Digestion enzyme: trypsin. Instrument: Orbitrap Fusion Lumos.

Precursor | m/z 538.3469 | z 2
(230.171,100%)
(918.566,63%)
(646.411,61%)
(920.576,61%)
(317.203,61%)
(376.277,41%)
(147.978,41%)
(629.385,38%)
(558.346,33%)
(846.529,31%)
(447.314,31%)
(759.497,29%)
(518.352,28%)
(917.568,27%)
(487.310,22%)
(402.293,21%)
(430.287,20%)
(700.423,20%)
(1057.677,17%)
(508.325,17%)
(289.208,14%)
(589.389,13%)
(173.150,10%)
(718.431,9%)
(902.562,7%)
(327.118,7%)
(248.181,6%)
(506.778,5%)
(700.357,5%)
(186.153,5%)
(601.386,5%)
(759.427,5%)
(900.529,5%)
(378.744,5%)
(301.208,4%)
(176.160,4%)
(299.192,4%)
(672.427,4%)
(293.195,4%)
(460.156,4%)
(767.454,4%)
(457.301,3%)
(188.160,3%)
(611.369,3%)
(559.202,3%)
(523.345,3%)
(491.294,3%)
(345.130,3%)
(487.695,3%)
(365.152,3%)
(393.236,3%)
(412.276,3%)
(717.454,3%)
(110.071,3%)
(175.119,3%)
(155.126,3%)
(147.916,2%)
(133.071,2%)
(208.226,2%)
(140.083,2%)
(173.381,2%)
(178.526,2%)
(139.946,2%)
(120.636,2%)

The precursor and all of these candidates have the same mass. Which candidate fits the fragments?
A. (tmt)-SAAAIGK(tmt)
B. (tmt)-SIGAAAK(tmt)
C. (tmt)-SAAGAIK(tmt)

B, namely (tmt)-SIGAAAK(tmt). How many b and y ions match? 4 for A, 12 for B and 4 for C.

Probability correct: 99%
Fragment annotation:
376.28 → y(1)
447.31 → y(2)
518.35 → y(3)
589.39 → y(4)
646.41 → y(5)
759.50 → y(6)
317.20 → b(1)
430.29 → b(2)
487.31 → b(3)
558.35 → b(4)
629.39 → b(5)
700.42 → b(6)
412.28 → b(2)-H2O
611.37 → b(5)-H2O
289.21 → a(1)
402.29 → a(2)
601.39 → a(5)
672.43 → a(6)
230.17 → cleaved tag